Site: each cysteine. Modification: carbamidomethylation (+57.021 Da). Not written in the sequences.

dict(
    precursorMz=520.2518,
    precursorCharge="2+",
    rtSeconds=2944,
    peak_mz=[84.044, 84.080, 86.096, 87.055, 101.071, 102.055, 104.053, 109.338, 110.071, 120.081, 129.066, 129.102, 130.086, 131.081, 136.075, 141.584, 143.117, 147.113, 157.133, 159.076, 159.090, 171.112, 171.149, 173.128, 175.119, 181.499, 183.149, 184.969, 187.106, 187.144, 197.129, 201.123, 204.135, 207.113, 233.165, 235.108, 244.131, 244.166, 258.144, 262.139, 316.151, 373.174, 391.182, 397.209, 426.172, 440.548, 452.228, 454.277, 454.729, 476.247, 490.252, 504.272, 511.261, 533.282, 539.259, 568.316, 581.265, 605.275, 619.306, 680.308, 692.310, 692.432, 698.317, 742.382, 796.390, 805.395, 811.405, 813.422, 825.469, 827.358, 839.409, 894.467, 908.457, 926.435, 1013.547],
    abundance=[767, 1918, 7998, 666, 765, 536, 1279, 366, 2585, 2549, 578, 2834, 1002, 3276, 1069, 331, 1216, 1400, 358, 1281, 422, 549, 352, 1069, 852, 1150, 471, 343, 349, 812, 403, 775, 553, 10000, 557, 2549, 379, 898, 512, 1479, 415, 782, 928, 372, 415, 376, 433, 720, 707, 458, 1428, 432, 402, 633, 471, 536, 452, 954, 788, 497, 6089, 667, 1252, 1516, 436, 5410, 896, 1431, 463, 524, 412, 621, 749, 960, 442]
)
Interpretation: SFISDVEDK [0.99]
Mods: none
Formula: C45H70N10O18
Mass error: +2.0 ppm
Bonds covered: 7 of 8
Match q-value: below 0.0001
Protein: MaoC family domain-containing protein (TGME49_229140, A0A125YVZ4)
Position in protein: 116-124
Taxon: Toxoplasma gondii
Order not fixed by the main ion series: S1-F2
Identified fragments:
  207.11 a2+
  86.10 immonium L/I
  692.31 y6+
  805.40 y7+
  129.10 y1-H2O+
  120.08 immonium F
  235.11 b2+
  84.08 immonium K-NH3
  262.14 y2+
  490.25 y4+
  147.11 y1+
  173.13 int. IS-CO
  130.09 y1-NH3+
  605.28 y5+
  391.18 y3+
  373.17 y3-H2O+
  201.12 int. IS
  84.04 immonium E-H2O
  102.06 immonium E
  316.15 int. ISD
  244.13 y2-H2O+

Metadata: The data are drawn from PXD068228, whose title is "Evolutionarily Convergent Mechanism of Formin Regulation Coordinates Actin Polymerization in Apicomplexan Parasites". Species: Toxoplasma gondii ME49. Experimental condition: strain: ME49; extract: in-gel tryptic digest. The digestion used trypsin. Acquired on Orbitrap Eclipse.